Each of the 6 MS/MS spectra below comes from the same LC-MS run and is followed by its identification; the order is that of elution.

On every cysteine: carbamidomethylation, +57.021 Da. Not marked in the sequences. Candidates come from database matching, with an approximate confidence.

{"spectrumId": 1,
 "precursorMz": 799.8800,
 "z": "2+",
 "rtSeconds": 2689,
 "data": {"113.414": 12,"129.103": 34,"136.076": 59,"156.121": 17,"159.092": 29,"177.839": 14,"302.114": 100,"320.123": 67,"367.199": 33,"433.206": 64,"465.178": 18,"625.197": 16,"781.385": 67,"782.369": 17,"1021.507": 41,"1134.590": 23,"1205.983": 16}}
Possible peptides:
- WDYLTQVEKECK: 90%
Precursor mass error: +0.5 ppm | Bonds covered: 3 of 11
Fragment annotation: 129.103 = y_1-H2O, 136.076 = imm Y, 159.092 = imm W, 302.114 = b_2, 465.178 = b_3, 1021.507 = y_8, 1134.590 = y_9

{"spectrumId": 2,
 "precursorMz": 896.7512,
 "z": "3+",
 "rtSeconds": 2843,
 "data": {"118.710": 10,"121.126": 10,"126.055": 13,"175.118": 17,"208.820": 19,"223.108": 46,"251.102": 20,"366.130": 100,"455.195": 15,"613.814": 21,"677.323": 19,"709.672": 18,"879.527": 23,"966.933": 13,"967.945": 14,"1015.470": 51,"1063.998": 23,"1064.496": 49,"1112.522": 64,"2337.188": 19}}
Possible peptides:
- SYDVPPPPMEPDHPFYSNISKDR: 90%
Precursor mass error: -0.3 ppm | Bonds covered: 7 of 22
Fragment annotation: 175.118 = y_1, 223.108 = a_2, 251.102 = b_2, 366.130 = b_3, 455.195 = internal-PPME, 613.814 = y_10++, 1015.470 = y_17++, 1063.998 = y_18++, 1064.496 = y_18++ isotope, 1112.522 = y_19++

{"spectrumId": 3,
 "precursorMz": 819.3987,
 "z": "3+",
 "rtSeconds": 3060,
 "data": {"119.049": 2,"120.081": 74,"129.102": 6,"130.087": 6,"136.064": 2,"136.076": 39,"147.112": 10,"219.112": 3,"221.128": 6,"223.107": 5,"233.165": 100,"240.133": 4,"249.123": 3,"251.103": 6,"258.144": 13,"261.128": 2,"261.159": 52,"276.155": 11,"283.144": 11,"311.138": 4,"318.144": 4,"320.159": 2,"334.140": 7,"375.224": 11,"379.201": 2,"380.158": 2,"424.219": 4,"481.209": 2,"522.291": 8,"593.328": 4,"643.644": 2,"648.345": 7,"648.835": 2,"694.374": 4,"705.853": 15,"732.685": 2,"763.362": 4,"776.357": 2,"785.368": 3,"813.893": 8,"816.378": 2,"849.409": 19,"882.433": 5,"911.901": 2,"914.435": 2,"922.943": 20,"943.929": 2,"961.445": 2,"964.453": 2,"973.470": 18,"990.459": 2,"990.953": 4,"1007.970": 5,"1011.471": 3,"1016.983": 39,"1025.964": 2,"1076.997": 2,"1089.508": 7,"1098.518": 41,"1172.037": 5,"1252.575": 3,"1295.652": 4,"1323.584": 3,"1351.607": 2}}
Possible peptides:
- LFYSTFATDDRKEGMTAFVEK: 99%
Precursor mass error: +0.5 ppm | Bonds covered: 19 of 20
Fragment annotation: 120.081 = imm F, 129.102 = y_1-H2O, 130.087 = y_1-NH3, 136.076 = imm Y, 147.112 = y_1, 219.112 = internal-FA, 221.128 = internal-TF-CO, 223.107 = internal-YS-CO, 233.165 = a_2, 249.123 = internal-TF, 251.103 = internal-YS, 258.144 = y_2-H2O, 261.159 = b_2, 276.155 = y_2, 283.144 = internal-FY-CO, 311.138 = internal-FY, 320.159 = internal-TFA, 375.224 = y_3, 424.219 = b_3, 522.291 = y_4, 593.328 = y_5, 648.345 = y_11++, 694.374 = y_6, 705.853 = y_12++, 763.362 = y_13++, 813.893 = y_14++, 816.378 = b_14++, 849.409 = y_15++, 882.433 = y_8, 914.435 = y_16-NH3++, 922.943 = y_16++, 964.453 = y_17-H2O++, 973.470 = y_17++, 1007.970 = y_18-H2O++, 1011.471 = y_9, 1016.983 = y_18++, 1089.508 = y_19-H2O++, 1098.518 = y_19++, 1172.037 = y_20++, 1295.652 = y_11

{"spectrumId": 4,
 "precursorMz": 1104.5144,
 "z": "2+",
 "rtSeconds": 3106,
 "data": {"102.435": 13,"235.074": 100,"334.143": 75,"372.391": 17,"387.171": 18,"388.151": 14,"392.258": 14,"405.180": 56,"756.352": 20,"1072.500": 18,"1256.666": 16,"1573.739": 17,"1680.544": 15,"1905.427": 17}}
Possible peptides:
- SM[Oxidation]VAVMDSDTTGKLGFEEFK: 90%
Precursor mass error: +0.7 ppm | Bonds covered: 6 of 19
Fragment annotation: 235.074 = b_2, 334.143 = b_3, 387.171 = b_4-H2O, 405.180 = b_4, 756.352 = y_6, 1256.666 = y_11, 1573.739 = y_14

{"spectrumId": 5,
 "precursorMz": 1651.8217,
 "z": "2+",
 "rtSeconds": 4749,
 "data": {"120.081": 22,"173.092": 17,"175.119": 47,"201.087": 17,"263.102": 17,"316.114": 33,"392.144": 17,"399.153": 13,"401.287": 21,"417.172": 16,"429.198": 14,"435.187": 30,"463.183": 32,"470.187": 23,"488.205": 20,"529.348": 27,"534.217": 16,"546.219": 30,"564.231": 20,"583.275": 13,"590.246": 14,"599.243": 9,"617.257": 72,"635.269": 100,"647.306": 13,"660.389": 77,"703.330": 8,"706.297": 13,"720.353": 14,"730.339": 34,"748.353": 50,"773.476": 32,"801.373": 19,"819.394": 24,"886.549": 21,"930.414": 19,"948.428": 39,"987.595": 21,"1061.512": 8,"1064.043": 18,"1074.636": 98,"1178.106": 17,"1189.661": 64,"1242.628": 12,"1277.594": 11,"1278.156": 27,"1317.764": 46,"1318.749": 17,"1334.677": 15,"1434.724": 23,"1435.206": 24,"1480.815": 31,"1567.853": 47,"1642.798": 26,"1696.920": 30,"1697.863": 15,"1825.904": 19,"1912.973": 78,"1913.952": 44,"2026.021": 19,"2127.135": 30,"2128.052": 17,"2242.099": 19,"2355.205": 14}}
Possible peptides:
- TAFDEAIAELDTLSEESYKDSTLIMQLLR: 99%
Precursor mass error: +0.4 ppm | Bonds covered: 25 of 28
Fragment annotation: 120.081 = imm F, 173.092 = b_2, 175.119 = y_1, 201.087 = internal-EA, 263.102 = internal-FD, 316.114 = internal-DEA, 392.144 = internal-FDE, 401.287 = y_3, 417.172 = b_4-H2O, 429.198 = internal-DEAI, 435.187 = b_4, 463.183 = internal-AFDE, 529.348 = y_4, 546.219 = b_5-H2O, 564.231 = b_5, 617.257 = b_6-H2O, 635.269 = b_6, 660.389 = y_5, 720.353 = a_7, 730.339 = b_7-H2O, 748.353 = b_7, 773.476 = y_6, 801.373 = b_8-H2O, 819.394 = b_8, 886.549 = y_7, 930.414 = b_9-H2O, 948.428 = b_9, 987.595 = y_8, 1061.512 = b_10, 1064.043 = y_18++, 1074.636 = y_9, 1178.106 = y_20++, 1189.661 = y_10, 1242.628 = y_21++, 1277.594 = b_12, 1278.156 = y_22++, 1317.764 = y_11, 1334.677 = y_23++, 1434.724 = y_25++, 1480.815 = y_12, 1567.853 = y_13, 1642.798 = p-H2O++, 1696.920 = y_14, 1825.904 = y_15, 1912.973 = y_16, 2026.021 = y_17, 2127.135 = y_18, 2242.099 = y_19, 2355.205 = y_20

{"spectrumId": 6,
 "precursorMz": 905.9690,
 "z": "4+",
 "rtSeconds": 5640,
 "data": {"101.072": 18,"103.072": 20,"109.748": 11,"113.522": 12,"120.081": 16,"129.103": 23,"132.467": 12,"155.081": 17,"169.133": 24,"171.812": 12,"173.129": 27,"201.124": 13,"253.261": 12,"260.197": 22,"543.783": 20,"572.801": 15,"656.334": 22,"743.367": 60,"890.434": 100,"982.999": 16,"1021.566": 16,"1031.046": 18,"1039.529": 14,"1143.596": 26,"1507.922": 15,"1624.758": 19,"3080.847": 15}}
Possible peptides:
- SLQSDILHDADSNDLKVIIISAEGPVFSSGHDLK: 90%
Precursor mass error: +2.7 ppm | Bonds covered: 10 of 33
Fragment annotation: 101.072 = imm Q, 120.081 = imm F, 129.103 = y_1-H2O, 155.081 = internal-GP, 173.129 = a_2, 201.124 = b_2, 260.197 = y_2, 543.783 = y_10++, 656.334 = y_6, 743.367 = y_7, 890.434 = y_8, 982.999 = b_18++, 1039.529 = b_19++, 1143.596 = y_11, 1624.758 = b_15

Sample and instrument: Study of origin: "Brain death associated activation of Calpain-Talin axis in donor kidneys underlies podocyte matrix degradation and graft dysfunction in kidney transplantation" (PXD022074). This sample is of Homo sapiens origin. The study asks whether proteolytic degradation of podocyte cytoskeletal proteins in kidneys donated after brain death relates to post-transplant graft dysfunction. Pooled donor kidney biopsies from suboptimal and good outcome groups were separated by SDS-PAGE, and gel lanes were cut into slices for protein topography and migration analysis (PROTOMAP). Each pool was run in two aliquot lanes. Conditions of this sample: run type: fraction series; material: kidney cortex biopsy, pooled; fraction: gel slice 18. The peptides come from proteins digested with trypsin. Analysis was carried out on Q Exactive HF.